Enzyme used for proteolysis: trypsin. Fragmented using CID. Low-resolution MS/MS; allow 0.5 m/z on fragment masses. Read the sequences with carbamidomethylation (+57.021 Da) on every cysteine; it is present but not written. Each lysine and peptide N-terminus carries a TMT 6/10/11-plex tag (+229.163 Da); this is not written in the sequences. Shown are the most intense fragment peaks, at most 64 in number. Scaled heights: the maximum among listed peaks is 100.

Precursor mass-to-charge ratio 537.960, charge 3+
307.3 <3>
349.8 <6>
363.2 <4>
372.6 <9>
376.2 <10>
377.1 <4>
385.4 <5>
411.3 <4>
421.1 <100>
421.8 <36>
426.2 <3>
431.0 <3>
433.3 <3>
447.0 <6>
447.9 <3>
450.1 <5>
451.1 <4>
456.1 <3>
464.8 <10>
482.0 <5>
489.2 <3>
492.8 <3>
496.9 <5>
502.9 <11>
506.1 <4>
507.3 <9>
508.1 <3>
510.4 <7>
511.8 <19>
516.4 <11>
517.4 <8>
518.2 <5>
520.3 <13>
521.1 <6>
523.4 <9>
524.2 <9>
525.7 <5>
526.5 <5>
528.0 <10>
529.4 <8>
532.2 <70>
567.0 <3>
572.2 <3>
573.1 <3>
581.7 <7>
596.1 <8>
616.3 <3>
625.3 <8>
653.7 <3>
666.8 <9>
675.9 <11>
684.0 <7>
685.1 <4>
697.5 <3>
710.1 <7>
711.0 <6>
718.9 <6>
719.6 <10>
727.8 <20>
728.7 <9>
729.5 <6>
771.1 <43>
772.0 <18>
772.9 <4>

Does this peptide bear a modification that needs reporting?
No, none.

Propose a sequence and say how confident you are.
RLNLDSFSSTSR, probability 90%

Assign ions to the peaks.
{"363.2": "y(3)", "421.1": "b(5)++", "450.1": "y(4)", "464.8": "b(6)++", "520.3": "y(5)-NH3", "532.2": "precursor-H2O+++", "625.3": "b(9)++", "666.8": "b(10)-H2O++", "675.9": "b(10)++", "719.6": "b(11)++", "771.1": "y(7)", "772.0": "y(7) isotope"}

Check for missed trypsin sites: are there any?
After R1; 1 in total.

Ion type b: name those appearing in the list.
b5, b6, b9, b10 and b11.

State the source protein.
Protein transport protein Sec16A (Sec16a, E9QAT4), residues 389 to 400.